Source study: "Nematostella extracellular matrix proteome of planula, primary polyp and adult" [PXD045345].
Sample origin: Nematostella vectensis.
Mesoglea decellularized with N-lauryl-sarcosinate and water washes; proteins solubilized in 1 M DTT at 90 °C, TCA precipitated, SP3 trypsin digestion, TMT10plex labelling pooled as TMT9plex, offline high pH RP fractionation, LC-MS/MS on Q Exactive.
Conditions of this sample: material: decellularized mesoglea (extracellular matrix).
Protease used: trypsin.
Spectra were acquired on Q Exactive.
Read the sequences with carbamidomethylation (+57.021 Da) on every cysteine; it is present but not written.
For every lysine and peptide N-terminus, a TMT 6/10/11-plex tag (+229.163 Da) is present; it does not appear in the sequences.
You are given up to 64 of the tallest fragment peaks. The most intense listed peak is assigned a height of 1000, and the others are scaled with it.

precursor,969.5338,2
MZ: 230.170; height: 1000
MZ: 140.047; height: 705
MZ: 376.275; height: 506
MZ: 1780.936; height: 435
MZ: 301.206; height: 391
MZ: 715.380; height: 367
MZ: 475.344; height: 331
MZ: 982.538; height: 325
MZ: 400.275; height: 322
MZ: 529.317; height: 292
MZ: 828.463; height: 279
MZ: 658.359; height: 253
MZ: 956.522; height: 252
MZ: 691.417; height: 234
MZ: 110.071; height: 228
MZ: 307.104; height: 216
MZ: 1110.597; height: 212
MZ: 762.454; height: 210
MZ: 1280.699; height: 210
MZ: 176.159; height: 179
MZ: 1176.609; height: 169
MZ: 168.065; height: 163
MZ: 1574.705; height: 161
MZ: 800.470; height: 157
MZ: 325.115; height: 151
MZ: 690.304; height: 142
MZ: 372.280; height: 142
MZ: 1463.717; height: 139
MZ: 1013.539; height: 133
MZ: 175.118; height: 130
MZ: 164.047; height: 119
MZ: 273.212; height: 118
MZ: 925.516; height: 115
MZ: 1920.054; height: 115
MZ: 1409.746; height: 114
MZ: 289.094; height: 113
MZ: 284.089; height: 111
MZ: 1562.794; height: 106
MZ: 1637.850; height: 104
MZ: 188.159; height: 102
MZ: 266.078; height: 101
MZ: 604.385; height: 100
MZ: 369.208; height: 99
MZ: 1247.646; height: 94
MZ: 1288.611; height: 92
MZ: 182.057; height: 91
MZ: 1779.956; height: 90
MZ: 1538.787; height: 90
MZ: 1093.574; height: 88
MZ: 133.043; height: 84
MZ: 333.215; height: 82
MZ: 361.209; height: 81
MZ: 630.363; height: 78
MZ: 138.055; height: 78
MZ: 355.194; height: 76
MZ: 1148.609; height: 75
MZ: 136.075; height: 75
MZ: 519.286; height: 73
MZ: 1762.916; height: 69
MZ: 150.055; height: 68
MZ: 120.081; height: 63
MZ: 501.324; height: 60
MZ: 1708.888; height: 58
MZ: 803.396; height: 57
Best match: AVEEGIQGYASEVK
Probability correct: 99%
Calculated mass: 1937.0512 Da; Error: +1.0 ppm; Bonds covered: 13 of 13; From protein: Spectrin beta chain (NEMVEDRAFT_v1g165235, A7S1C0); Residues: 761-774; Observed mass: 1937.053 Da
Annotated peaks: [(136.075, "imm Y"), (230.170, "intact tag"), (273.212, "a1"), (301.206, "b1"), (372.280, "a2"), (376.275, "y1"), (400.275, "b2"), (475.344, "y2"), (501.324, "a3"), (529.317, "b3"), (604.385, "y3"), (630.363, "a4"), (658.359, "b4"), (691.417, "y4"), (715.380, "b5"), (762.454, "y5"), (800.470, "a6"), (828.463, "b6"), (925.516, "y6"), (956.522, "b7"), (982.538, "y7"), (1013.539, "b8"), (1093.574, "y8-NH3"), (1110.597, "y8"), (1148.609, "a9"), (1176.609, "b9"), (1247.646, "b10"), (1280.699, "y10"), (1409.746, "y11"), (1463.717, "b12"), (1538.787, "y12"), (1562.794, "b13"), (1637.850, "y13")]